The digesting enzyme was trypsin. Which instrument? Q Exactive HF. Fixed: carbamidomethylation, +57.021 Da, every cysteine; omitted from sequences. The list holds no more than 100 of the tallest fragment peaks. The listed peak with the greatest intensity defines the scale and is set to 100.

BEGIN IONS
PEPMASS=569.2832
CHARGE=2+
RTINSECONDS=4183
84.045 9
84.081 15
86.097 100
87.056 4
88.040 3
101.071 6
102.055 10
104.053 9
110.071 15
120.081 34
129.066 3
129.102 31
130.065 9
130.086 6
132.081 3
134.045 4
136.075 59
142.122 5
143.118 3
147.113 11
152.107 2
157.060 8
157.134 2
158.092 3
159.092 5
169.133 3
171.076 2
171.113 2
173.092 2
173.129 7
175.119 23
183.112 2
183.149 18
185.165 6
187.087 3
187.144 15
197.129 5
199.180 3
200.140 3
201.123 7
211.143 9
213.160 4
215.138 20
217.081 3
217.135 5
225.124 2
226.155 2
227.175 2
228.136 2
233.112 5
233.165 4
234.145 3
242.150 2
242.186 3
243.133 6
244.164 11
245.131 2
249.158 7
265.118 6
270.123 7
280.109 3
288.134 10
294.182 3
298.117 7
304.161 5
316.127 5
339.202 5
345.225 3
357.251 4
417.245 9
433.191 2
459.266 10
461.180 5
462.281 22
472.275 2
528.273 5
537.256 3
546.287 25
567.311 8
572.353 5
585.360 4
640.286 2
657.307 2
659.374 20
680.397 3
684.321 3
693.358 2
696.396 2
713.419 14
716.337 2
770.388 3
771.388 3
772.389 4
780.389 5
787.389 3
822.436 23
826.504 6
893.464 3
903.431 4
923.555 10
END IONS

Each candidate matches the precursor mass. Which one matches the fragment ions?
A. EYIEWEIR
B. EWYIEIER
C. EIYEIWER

B.

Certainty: near certain, 99%
Peak identities: 175.119 y1, 304.161 y2, 417.245 y3, 546.287 y4, 659.374 y5, 822.436 y6, 316.127 b2, 158.092 y1-NH3, 528.273 y4-H2O, 298.117 b2-H2O, 461.180 b3-H2O, 102.055 a1, 288.134 a2, 84.045 immonium E-H2O, 86.097 immonium L/I, 136.075 immonium Y, 159.092 immonium W
Likely interfering peptide: LTPIQLDLPK [z=2] - 147.113 y1, 215.138 b2, 244.164 y2, 357.251 y3, 472.275 y4, 585.360 y5, 713.419 y6, 826.504 y7, 923.555 y8